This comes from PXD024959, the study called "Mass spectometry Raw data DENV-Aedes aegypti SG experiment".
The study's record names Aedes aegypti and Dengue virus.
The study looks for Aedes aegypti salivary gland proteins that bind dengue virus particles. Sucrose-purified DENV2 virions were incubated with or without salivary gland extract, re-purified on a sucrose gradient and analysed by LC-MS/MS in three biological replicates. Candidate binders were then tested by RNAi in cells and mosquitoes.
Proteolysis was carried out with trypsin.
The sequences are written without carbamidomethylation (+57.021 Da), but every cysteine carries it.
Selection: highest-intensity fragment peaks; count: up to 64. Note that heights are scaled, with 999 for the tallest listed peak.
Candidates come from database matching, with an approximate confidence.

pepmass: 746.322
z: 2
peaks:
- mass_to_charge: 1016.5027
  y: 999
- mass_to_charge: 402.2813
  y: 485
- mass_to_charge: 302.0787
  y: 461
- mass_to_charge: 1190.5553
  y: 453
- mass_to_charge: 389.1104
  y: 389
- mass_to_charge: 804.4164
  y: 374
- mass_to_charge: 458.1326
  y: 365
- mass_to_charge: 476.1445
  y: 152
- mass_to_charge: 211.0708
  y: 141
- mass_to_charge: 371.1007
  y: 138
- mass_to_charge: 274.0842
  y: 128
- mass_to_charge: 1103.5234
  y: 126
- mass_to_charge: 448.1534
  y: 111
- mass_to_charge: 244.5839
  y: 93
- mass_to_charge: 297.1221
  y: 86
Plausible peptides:
- [Delta:H(2)C(2)]-CDSSPDSAEDVRK, toss-up
Assigned peaks: 1016.50 [y9], 402.28 [y3], 302.08 [b2], 1190.56 [y11], 389.11 [b3], 804.42 [y7], 458.13 [b4-H2O], 476.14 [b4], 371.10 [b3-H2O], 274.08 [a2], 1103.52 [y10]